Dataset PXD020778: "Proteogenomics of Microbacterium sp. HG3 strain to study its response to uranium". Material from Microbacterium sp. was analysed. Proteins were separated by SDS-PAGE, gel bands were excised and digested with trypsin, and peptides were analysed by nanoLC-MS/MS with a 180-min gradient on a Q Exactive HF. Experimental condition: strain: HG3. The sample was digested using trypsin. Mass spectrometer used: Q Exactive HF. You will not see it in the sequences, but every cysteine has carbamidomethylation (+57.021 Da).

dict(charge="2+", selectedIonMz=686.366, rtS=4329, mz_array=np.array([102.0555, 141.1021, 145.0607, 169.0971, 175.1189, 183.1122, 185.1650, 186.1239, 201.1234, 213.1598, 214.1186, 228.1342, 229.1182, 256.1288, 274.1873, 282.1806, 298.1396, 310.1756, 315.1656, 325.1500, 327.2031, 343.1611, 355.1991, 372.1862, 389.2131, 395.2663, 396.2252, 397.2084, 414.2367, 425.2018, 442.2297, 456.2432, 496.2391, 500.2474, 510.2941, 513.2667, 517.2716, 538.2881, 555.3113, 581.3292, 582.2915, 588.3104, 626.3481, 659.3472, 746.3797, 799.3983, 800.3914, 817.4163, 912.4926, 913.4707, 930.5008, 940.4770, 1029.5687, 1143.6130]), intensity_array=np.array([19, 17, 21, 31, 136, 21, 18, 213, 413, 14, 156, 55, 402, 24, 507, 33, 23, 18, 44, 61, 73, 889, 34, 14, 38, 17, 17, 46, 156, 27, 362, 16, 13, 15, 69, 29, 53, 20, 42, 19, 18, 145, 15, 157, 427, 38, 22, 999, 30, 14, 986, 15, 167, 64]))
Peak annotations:
ion	m/z
y1 +R	175.1189
y2 +V	274.1873
y3 +D	389.2131
y4 +Q	517.2716
y5 +A	588.3104
y6 +A	659.3472
y7 +S	746.3797
y8 +A	817.4163
y9 +I	930.5008
y10 +V	1029.5687
y11 +N	1143.6130
b2 +DL	229.1182
b3 +N	343.1611
b4 +V	442.2297
b5 +I	555.3113
b6 +A	626.3481
y3-NH3	372.1862
y4-NH3	500.2474
y8-H2O	799.3983
y8-NH3	800.3914
y9-H2O	912.4926
y9-NH3	913.4707
b3-H2O	325.1500
b4-NH3	425.2018
b5-NH3	538.2881
a2	201.1234
a3	315.1656
a4	414.2367
internal-VI-CO	185.1650
internal-NV-CO	186.1239
internal-VI	213.1598
internal-NV	214.1186
internal-LN	228.1342
internal-LNV	327.2031
Suggested sequence: DLNVIASAAQDVR (0.99)
Modified residues: none
Chemical formula: C57H98N18O21
Backbone bonds with an ion: 11 of 12
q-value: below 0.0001